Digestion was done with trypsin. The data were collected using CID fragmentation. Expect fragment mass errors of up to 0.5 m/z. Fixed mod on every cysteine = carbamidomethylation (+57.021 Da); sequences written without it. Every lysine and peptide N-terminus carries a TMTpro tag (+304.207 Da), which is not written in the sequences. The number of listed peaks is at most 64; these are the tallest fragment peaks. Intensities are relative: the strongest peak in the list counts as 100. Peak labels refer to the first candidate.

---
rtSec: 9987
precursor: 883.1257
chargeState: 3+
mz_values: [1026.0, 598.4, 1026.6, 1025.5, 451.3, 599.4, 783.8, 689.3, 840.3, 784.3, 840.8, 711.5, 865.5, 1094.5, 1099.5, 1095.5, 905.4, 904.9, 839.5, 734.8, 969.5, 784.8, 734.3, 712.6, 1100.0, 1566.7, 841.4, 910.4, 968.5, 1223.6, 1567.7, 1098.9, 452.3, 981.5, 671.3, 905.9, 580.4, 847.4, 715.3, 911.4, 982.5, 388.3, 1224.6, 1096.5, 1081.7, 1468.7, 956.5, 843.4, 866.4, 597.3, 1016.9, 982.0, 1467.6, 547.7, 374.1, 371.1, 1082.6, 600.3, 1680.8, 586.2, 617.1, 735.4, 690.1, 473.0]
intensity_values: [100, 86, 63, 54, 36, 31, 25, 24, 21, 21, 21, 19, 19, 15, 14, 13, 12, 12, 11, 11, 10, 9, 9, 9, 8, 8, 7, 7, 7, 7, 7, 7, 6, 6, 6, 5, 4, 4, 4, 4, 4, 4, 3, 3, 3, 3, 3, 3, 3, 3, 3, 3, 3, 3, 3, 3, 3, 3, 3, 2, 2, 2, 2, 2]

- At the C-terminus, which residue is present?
  K (lysine).

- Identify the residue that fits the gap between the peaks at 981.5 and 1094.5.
  The residue matching the gap of 113.0 is leucine or isoleucine (L/I), residue mass 113.1.

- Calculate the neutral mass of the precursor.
  2646.355 Da, which is the difference m/z − 1.00728 multiplied by 3.

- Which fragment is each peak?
  1026.0 -> b15++, 598.4 -> y2, 451.3 -> y1, 599.4 -> y2 13C, 783.8 -> b11++, 840.3 -> b12++, 711.5 -> y3, 1094.5 -> b7, 1099.5 -> b16++, 1095.5 -> b7 13C, 905.4 -> b13++, 839.5 -> y4, 734.3 -> b10++, 712.6 -> y3 13C, 1566.7 -> b11, 910.4 -> b5, 968.5 -> y5, 1223.6 -> b8, 1567.7 -> b11 13C, 452.3 -> y1 13C, 981.5 -> b6, 580.4 -> y2-H2O, 911.4 -> b5 13C, 1224.6 -> b8 13C, 1081.7 -> y6, 1467.6 -> b10, 1082.6 -> y6 13C

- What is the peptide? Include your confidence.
  EM[+15.9949]DDVAIEDEVLEQLFK [99%]

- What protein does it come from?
  Nibrin (NBN, O60934), residues 552 to 568.

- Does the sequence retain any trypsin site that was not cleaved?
  None present.

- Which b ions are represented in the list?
  b5, b6, b7, b8, b10, b11, b12, b13, b15 and b16.

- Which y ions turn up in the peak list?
  y1, y2, y3, y4, y5 and y6.